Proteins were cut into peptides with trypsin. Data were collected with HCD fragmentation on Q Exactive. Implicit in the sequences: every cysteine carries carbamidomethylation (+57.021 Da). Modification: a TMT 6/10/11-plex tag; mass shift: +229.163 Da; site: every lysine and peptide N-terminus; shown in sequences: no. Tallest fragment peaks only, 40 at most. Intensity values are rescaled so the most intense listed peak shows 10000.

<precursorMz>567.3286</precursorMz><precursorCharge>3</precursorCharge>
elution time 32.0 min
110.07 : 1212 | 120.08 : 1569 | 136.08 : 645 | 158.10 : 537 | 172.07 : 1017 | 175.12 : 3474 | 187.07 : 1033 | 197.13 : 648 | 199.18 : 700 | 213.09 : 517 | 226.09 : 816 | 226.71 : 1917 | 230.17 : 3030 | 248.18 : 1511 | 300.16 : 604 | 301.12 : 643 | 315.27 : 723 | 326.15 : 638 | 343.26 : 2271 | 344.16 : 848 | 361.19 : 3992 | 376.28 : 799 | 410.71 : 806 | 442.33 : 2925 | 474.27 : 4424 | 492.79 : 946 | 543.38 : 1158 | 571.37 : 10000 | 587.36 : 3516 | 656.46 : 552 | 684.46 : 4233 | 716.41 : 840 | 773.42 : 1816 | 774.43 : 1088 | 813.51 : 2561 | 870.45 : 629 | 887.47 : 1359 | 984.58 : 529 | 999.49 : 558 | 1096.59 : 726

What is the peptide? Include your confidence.
IVELENGELIGER
Assignment confidence: 99%
Not ruled out: none found

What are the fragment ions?
175.12 = y1+ +R; 361.19 = y3+ +GE; 474.27 = y4+ +I; 587.36 = y5+ +L; 716.41 = y6+ +E; 773.42 = y7+ +G; 887.47 = y8+ +N; 343.26 = b1+ +I; 442.33 = b2+ +V; 571.37 = b3+ +E; 684.46 = b4+ +L; 813.51 = b5+ +E; 984.58 = b7+ +NG; 158.10 = y1-NH3+; 344.16 = y3-NH3+; 870.45 = y8-NH3+; 999.49 = y9-NH3+; 1096.59 = b8-NH3+; 315.27 = a1+; 543.38 = a3+; 656.46 = a4+; 172.07 = int. NG; 187.07 = int. GE; 300.16 = int. GEL; 301.12 = int. ENG; 230.17 = whole tag; 774.43 = y7+ isotope

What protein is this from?
(thale cress) hypothetical protein (AT9943_LOCUS20609, A0A7G2FCN4), residues 396 to 408; it is shared, with other genes numbering 2.

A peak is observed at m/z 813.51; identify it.
The ion observed at m/z 813.51 is b5+. It represents the first 5 residues (IVELE), charge 1+.

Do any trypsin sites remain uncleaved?
No.

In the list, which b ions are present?
b1, b2, b3, b4, b5 and b7.